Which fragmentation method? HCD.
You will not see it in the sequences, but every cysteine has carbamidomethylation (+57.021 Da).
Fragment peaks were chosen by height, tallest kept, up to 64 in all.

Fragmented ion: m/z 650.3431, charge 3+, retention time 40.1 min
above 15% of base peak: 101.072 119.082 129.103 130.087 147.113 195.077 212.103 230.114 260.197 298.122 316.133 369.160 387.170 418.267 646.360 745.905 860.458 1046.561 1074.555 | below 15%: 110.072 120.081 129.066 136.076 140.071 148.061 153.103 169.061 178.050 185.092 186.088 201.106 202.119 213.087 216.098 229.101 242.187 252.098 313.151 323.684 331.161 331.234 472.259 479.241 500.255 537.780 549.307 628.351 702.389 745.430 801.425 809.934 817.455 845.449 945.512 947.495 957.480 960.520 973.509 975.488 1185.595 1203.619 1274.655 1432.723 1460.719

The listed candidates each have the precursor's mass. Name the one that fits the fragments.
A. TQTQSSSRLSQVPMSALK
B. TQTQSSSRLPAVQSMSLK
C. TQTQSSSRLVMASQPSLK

Pick A, TQTQSSSRLSQVPMSALK.

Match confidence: confident
Peak annotations: imm(Q) 101.072 | y1-H2O 129.103 | y1-NH3 130.087 | y1 147.113 | internal PM-CO 201.106 | a2 202.119 | b2-H2O 212.103 | b2-NH3 213.087 | internal QS 216.098 | internal PM 229.101 | b2 230.114 | y2-H2O 242.187 | y2 260.197 | internal PMS-H2O 298.122 | b3-H2O 313.151 | internal PMS 316.133 | y6(2+) 323.684 | b3 331.161 | y3 331.234 | internal PMSA 387.170 | y4 418.267 | internal PMSAL 500.255 | y5 549.307 | y6-H2O 628.351 | y6 646.360 | y13(2+) 702.389 | y7 745.430 | y14(2+) 745.905 | y15-NH3(2+) 801.425 | y15(2+) 809.934 | y16(2+) 860.458 | y9 960.520